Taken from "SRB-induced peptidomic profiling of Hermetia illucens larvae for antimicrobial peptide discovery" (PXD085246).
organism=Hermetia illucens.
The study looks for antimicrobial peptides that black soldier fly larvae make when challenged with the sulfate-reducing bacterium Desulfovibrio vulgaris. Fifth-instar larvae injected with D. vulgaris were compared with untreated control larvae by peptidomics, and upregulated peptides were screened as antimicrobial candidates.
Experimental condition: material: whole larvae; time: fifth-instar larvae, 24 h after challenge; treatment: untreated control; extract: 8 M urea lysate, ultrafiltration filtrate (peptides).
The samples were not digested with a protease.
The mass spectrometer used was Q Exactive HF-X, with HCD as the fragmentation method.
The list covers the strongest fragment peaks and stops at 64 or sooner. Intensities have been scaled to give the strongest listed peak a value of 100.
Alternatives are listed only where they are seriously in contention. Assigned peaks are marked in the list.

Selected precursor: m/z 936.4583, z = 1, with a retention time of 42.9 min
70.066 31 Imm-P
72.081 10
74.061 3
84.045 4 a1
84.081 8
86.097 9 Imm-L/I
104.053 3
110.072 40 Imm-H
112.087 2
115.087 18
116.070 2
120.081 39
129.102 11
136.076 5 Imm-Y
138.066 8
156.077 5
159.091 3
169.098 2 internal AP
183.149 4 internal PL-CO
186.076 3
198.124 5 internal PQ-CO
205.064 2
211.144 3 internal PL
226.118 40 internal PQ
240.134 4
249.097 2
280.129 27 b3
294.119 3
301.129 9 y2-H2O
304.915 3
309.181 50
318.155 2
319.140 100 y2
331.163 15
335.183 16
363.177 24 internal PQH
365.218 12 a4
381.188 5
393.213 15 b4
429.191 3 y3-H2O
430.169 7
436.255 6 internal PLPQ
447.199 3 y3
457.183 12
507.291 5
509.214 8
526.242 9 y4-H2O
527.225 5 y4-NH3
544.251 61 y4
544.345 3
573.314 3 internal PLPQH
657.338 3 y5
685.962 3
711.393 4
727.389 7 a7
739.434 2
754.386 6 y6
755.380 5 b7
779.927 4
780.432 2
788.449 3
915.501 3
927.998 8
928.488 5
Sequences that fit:
1) (pyro)-QAPLPQHY, 0.99
Modifications: cyclisation to pyroglutamate on the N-terminus | Theoretical neutral mass: 935.4501 Da | Bonds covered: 6 of 7 | Taxon: Hermetia illucens | Order taken from the database: Q1-A2